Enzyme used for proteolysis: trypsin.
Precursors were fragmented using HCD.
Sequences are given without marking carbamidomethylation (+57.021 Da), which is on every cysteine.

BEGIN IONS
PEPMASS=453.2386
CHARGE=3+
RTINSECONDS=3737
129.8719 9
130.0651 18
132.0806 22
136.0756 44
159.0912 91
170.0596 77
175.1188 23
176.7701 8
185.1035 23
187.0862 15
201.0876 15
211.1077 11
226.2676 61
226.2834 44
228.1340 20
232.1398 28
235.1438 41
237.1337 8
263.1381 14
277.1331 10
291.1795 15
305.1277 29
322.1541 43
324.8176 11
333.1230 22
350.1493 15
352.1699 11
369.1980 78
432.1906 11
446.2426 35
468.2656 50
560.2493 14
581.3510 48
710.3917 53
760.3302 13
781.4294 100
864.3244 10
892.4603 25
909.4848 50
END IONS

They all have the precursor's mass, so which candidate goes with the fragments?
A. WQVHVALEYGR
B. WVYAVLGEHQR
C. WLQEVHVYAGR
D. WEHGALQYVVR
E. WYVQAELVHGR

WYVQAELVHGR (E). Matched b and y ion counts: 2 for A, 2 for B, 3 for C, 1 for D and 11 for E.

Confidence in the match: firm
Fragment ions:
  175.1188 y1+
  232.1398 y2+
  369.1980 y3+
  185.1035 y3++
  468.2656 y4+
  581.3510 y5+
  291.1795 y5++
  710.3917 y6+
  781.4294 y7+
  909.4848 y8+
  350.1493 b2+
  352.1699 y3-NH3+
  892.4603 y8-NH3+
  446.2426 y8-H2O++
  560.2493 b4-NH3+
  760.3302 b6-NH3+
  322.1541 a2+
  201.0876 int(AE)
  228.1340 int(VQ)
  235.1438 int(YV-CO)
  237.1337 int(VH)
  263.1381 int(YV)
  136.0756 Y immonium
  159.0912 W immonium